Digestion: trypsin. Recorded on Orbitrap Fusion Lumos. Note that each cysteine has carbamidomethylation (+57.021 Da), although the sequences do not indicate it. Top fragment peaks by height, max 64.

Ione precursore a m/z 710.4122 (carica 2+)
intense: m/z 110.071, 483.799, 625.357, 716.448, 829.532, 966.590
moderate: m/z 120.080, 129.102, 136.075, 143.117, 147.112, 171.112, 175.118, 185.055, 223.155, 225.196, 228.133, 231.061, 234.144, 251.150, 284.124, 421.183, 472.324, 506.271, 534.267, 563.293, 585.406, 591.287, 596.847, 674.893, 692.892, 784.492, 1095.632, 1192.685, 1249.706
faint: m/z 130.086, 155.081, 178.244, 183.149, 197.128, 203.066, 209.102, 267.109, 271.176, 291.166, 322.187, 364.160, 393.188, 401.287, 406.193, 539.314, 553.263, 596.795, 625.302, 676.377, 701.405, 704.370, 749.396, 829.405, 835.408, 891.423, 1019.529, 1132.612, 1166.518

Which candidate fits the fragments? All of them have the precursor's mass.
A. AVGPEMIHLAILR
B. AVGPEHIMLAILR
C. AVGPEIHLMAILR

Candidate B.

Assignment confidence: 99%
Labelled peaks:
- y1+, 175.118
- y3+, 401.287
- y4+, 472.324
- y5+, 585.406
- y6+, 716.448
- y7+, 829.532
- y8+, 966.590
- y8++, 483.799
- y9+, 1095.632
- y10+, 1192.685
- y10++, 596.847
- y11+, 1249.706
- y11++, 625.357
- y12++, 674.893
- b2+, 171.112
- b3+, 228.133
- b6+, 591.287
- b7+, 704.370
- b8+, 835.408
- b10+, 1019.529
- b11+, 1132.612
- y2-NH3+, 271.176
- y9-H2O++, 539.314
- a2+, 143.117
- a6+, 563.293
- a7+, 676.377
- prec-H2O++, 701.405
- int(GP), 155.081
- int(HI-CO), 223.155
- int(HI), 251.150
- int(EH), 267.109
- int(GPE), 284.124
- int(PEH), 364.160
- int(GPEH), 421.183
- imm(H), 110.071